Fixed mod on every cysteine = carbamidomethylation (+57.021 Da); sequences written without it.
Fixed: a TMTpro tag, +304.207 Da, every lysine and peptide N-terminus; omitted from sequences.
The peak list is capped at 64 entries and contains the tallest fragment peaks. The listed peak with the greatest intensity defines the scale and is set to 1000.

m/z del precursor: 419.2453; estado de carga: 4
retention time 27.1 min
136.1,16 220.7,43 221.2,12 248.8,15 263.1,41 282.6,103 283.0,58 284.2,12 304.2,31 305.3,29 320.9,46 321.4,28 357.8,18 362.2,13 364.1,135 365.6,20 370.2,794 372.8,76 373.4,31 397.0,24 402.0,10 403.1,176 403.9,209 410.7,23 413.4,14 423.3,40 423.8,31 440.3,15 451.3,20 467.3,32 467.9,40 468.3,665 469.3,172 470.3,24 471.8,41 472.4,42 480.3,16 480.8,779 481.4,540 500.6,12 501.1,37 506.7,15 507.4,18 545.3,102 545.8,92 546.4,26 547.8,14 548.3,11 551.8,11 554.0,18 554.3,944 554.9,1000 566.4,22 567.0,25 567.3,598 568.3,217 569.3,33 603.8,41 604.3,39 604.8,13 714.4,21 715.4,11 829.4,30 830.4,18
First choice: YVFDTHKR
Confidence: very strong
Runners-up: nothing close
PTMs: only the fixed ones | Mass error: -1.5 ppm | Matched intensity: 62% | Taxon: Homo sapiens | Order not shown by the fragments: K7-R8
Annotated peaks: y6(2+) (554.3) | y6(3+) (370.2) | y5(2+) (480.8) | b1 (468.3) | b2 (567.3) | b2 iso1 (568.3) | y7(3+) (403.1) | b1 iso1 (469.3) | y4(3+) (282.6) | y6-H2O(2+) (545.3) | y3(2+) (372.8) | y7(2+) (603.8) | y4(2+) (423.3) | y2(2+) (304.2) | b4 (829.4) | b3 (714.4) | b4 iso1 (830.4) | b3 iso1 (715.4)

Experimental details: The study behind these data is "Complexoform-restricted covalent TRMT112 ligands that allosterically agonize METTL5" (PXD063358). Species sampled: Homo sapiens. Recorded for this sample: strain: Ramos; material: cells; extract: streptavidin enrichment of probe-labelled proteins (protein-directed ABPP); method: TMT multiplex, MS3, Orbitrap; multiplexed conditions: DMSO or competitors FWG-1A, FWG-1B, FWG-2A, FWG-2B (50 µM, 3 h) followed by alkyne probes FWG-3A, FWG-3B, FWG-4A, FWG-4B (10 µM, 1 h); fraction: 10. Protease used: trypsin. Fragmentation method: CID. Low-resolution MS/MS; allow 0.5 m/z on fragment masses.